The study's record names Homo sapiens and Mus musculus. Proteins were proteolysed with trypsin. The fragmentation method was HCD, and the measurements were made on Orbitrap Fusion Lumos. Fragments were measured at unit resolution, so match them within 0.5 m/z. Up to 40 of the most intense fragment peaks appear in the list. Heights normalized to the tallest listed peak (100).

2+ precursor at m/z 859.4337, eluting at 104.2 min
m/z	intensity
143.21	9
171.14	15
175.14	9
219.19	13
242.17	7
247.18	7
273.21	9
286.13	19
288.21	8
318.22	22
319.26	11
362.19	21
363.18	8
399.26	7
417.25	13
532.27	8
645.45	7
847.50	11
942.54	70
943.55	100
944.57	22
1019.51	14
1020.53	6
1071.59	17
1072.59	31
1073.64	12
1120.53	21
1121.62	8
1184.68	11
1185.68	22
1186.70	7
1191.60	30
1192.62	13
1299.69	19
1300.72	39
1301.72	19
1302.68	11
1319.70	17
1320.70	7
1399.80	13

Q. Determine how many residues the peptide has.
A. The peptide is 15 residues long.

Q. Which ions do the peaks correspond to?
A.
- 175.14: y1+ +R
- 847.50: y6+
- 1019.51: y8+ +GD
- 1120.53: y9+ +T
- 1191.60: y10+ +A
- 1319.70: y11+ +Q
- 286.13: b3+ +ADV
- 399.26: b4+ +I
- 942.54: b10+
- 417.25: y3-H2O+
- 645.45: y4-H2O+
- 1020.53: y8+ isotope
- 1121.62: y9+ isotope
- 1192.62: y10+ isotope
- 1320.70: y11+ isotope

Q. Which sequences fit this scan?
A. ADVIQATGDAIC(+125.05)IFR [firm, 98%]

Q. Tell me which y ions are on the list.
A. y1, y6, y8, y9, y10 and y11.

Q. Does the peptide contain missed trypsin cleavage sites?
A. There are none.